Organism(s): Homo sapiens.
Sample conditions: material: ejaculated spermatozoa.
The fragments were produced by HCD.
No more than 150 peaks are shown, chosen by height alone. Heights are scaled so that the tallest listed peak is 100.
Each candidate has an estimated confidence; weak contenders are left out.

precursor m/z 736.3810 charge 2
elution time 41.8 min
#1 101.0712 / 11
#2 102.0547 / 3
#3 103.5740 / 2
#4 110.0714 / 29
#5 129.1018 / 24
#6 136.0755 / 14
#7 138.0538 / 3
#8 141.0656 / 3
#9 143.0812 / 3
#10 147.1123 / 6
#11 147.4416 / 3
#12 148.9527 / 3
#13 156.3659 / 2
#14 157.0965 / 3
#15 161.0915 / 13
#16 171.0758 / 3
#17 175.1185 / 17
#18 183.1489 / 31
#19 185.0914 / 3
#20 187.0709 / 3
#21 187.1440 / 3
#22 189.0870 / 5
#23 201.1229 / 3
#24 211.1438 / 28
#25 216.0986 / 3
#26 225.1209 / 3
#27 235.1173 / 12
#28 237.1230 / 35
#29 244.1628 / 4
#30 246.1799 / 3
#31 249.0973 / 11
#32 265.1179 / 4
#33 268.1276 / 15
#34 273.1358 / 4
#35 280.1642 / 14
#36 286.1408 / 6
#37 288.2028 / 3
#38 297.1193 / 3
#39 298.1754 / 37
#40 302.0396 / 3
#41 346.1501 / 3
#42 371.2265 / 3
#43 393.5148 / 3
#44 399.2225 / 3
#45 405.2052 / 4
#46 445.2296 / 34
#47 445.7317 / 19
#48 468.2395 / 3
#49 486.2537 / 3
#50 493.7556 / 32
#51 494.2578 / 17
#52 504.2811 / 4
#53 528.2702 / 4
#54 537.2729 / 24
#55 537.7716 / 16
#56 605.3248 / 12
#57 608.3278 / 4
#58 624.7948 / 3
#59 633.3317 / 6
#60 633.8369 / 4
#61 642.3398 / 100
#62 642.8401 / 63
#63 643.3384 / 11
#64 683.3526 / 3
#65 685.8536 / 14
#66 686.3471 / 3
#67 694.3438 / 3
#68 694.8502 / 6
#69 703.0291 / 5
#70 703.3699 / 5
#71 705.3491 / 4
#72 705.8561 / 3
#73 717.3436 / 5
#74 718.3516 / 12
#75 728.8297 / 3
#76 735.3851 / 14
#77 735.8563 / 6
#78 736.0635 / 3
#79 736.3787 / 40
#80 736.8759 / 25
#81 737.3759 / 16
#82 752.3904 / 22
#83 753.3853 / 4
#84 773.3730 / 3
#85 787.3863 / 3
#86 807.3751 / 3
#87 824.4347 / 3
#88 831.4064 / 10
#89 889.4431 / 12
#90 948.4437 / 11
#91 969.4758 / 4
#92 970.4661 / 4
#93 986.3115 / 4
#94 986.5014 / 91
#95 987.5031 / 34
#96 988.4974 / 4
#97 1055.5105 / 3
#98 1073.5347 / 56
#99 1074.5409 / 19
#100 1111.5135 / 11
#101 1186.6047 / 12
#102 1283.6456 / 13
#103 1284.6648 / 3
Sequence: TSPISPHFTVTER
Match confidence: 99%
Elemental formula: C65H102N18O21; Monoisotopic mass: 1470.7467 Da; Protein match: Acrosin-binding protein (ACRBP, Q8NEB7); Residues the ladder does not order: T11-E12
Matched peaks: imm. E (102.0547); imm. H (110.0714); int SP-CO (157.0965); a2 (161.0915); b2-H2O (171.0758); y1 (175.1185); int PI-CO (183.1489); int SP (185.0914); b2 (189.0870); int IS (201.1229); int PI (211.1438); int PH (235.1173); b3-H2O (268.1276); int SPI-H2O (280.1642); b3 (286.1408); int SPI (298.1754); a4 (371.2265); b4 (399.2225); y3 (405.2052); y7^2 (445.2296); y7^2 iso1 (445.7317); b5-H2O (468.2395); b5 (486.2537); y8^2 (493.7556); y8^2 iso1 (494.2578); y4 (504.2811); y9-H2O^2 (528.2702); y9^2 (537.2729); y9^2 iso1 (537.7716); y5 (605.3248); y11-H2O^2 (633.3317); y11-H2O^2 iso1 (633.8369); y11^2 (642.3398); y11^2 iso1 (642.8401); y11^2 iso2 (643.3384); int PHFTVT (683.3526); y12^2 (685.8536); parent^2 (736.3787); parent^2 iso1 (736.8759); parent^2 iso2 (737.3759); y6 (752.3904); y7 (889.4431); y8-NH3 (969.4758); y8 (986.5014); y8 iso1 (987.5031); y9-H2O (1055.5105); y9 (1073.5347); y9 iso1 (1074.5409); y10 (1186.6047)